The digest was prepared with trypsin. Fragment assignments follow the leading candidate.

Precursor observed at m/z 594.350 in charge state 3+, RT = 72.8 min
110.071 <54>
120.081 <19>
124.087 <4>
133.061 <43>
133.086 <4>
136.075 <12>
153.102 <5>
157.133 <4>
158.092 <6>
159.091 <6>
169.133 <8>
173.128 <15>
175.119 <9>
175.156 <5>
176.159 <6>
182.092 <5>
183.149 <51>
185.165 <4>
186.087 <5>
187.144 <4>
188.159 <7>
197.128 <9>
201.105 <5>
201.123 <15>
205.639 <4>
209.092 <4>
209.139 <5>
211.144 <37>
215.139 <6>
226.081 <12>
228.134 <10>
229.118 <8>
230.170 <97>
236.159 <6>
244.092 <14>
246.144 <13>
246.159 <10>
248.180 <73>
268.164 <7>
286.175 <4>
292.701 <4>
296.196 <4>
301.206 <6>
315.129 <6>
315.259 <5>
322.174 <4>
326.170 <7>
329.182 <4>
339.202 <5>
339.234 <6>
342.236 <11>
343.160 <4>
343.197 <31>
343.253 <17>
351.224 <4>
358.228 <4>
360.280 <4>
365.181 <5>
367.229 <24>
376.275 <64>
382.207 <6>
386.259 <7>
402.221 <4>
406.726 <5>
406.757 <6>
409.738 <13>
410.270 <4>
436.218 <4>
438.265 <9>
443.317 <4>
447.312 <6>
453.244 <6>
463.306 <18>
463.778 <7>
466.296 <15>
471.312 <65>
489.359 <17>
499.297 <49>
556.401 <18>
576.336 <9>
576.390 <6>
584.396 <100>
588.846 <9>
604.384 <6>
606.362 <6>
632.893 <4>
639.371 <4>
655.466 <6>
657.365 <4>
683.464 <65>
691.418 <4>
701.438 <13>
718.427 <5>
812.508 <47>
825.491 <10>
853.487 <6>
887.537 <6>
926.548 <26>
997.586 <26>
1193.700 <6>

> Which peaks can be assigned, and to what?
y1 +N at 133.061, y2 +L at 246.144, y3 +P at 343.197, b1 +(tmt)-L at 343.253, b2 +Q at 471.312, b3 +L at 584.396, b4 +V at 683.464, b5 +E at 812.508, b6 +N at 926.548, b7 +A at 997.586, y2-H2O at 228.134, y2-NH3 at 229.118, y3-NH3 at 326.170, y4-H2O at 453.244, b9-H2O at 1193.700, a1 at 315.259, a2 at 443.317, a3 at 556.401, a4 at 655.466, internal ALT-H2O at 268.164, internal ALT at 286.175, internal ENA at 315.129, internal TVQ at 329.182, internal QPL at 339.202, internal VEN at 343.160, cleaved tag at 230.170

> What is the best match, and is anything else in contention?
{"(tmt)-LQLVENALTVQPLN": 0.99}

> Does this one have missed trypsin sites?
Missed cleavages: none.

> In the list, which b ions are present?
b1, b2, b3, b4, b5, b6 and b7.

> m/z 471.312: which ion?
The ion observed at m/z 471.312 is b2. It represents the first 2 residues (LQ), charge 1+.

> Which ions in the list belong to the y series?
y1, y2 and y3.